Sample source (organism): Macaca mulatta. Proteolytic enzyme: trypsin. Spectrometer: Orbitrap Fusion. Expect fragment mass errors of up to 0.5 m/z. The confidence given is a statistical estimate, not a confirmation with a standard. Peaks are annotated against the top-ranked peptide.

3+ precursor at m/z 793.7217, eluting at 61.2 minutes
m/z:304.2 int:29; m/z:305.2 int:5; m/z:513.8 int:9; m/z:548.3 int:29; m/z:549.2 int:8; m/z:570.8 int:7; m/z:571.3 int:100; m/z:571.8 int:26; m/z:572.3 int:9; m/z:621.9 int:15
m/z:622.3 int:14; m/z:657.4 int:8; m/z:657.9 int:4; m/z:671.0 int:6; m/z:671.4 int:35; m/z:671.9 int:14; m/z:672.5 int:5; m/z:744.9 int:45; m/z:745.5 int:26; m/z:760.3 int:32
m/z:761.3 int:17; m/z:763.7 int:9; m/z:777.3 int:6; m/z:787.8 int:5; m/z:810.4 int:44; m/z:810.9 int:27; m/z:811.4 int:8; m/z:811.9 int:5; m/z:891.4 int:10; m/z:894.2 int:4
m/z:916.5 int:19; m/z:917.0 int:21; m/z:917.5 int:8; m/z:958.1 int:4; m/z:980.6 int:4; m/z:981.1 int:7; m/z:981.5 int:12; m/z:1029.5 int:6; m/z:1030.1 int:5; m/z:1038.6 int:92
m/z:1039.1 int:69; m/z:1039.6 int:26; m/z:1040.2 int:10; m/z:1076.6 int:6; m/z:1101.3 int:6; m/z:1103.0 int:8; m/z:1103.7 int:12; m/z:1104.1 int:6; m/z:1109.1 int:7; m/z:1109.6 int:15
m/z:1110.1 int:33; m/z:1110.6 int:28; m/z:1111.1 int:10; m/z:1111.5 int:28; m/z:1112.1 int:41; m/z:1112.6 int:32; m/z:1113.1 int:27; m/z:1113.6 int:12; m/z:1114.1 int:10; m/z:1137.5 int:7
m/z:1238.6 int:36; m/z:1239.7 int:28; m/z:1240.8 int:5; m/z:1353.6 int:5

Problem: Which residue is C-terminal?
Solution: Arginine, written R.

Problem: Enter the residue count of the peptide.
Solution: 14 residues long.

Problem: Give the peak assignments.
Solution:
304.2	y2 +ER
548.3	y4 +ED
760.3	y6 +PD
891.4	y7 +M
1137.5	y9 +VF
1238.6	y10 +T
1353.6	y11 +D
958.1	y13++ +K[+304.2071]E
513.8	b3++ +[+304.2071]-C[+57.0215]K[+304.2071]E
571.3	b4++ +D
621.9	b5++ +T
671.4	b6++ +V
744.9	b7++ +F
810.4	b8++ +M
916.5	b10++ +PD
981.1	b11++ +E
1103.0	b13++ +DE
1029.5	b12-H2O++
1038.6	b12++ or y8
787.8	parent-H2O+++
549.2	y4 M+1
761.3	y6 M+1
1239.7	y10 M+1

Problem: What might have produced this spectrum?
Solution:
  [+304.2071]-C[+57.0215]K[+304.2071]EDTVFMPDEDER (confidence 99%)

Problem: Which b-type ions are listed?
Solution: b3, b4, b5, b6, b7, b8, b10, b11 and b13.